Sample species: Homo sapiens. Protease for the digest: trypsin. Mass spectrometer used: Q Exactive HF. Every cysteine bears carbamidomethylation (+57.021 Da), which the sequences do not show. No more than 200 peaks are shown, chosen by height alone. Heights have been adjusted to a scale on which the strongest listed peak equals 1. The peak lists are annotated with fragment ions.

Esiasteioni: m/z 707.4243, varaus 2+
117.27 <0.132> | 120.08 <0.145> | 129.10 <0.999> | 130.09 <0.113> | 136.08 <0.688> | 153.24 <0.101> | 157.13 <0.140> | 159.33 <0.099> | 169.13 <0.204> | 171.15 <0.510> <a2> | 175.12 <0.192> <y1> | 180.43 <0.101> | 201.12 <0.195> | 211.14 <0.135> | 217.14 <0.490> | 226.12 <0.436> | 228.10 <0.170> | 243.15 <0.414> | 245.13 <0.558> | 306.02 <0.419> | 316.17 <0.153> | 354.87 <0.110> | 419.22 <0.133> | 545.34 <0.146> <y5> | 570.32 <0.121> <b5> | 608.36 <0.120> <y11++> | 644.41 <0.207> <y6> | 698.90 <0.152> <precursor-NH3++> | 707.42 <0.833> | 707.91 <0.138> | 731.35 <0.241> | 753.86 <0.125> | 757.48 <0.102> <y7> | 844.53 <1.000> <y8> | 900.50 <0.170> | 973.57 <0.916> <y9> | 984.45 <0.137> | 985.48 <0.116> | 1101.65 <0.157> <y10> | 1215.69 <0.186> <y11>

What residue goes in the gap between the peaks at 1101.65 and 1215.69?
Difference 114.04, in line with asparagine (N) (residue mass 114.04).

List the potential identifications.
VVNKESLVISGLR
Match probability: 99%

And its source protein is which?
Insulin receptor (INSR, P06213), residues 801 to 813.